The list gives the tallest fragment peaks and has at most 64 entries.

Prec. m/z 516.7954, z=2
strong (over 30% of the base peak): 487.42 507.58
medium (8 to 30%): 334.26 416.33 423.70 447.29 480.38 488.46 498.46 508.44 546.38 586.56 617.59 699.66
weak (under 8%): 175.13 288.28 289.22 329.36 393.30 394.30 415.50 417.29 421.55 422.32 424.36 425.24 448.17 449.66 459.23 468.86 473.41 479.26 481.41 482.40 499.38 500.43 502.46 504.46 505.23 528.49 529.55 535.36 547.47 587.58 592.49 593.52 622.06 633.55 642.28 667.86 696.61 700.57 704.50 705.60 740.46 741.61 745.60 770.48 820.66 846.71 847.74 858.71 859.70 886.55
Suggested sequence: DAFLVAQIR
Estimated confidence: 99%
Could also be: -
PTMs: none; Monoisotopic mass: 1031.5764 Da; Precursor mass error: -0.1 ppm; Bonds covered: 7 of 8; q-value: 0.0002
Peak labels: y2 = 288.28, b3 = 334.26, y3 = 416.33, y3+i = 417.29, b4 = 447.29, b4+i = 448.17, y4 = 487.42, y4+i = 488.46, p-H2O^2 = 507.58, b5 = 546.38, b5+i = 547.47, y5 = 586.56, y5+i = 587.58, b6 = 617.59, y6 = 699.66, y6+i = 700.57, b7 = 745.60, y7 = 846.71, y7+i = 847.74, b8 = 858.71, b8+i = 859.70

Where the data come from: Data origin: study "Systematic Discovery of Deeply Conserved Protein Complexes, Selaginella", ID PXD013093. This sample is of Selaginella moellendorffii origin. Conditions of this sample: run type: fraction series; material: green tissue; extract: native protein extract, size exclusion chromatography; fraction: SEC fraction 03. Digested with trypsin. The instrument was Orbitrap Fusion Lumos. Fragment masses are of low resolution, good to about 0.5 m/z.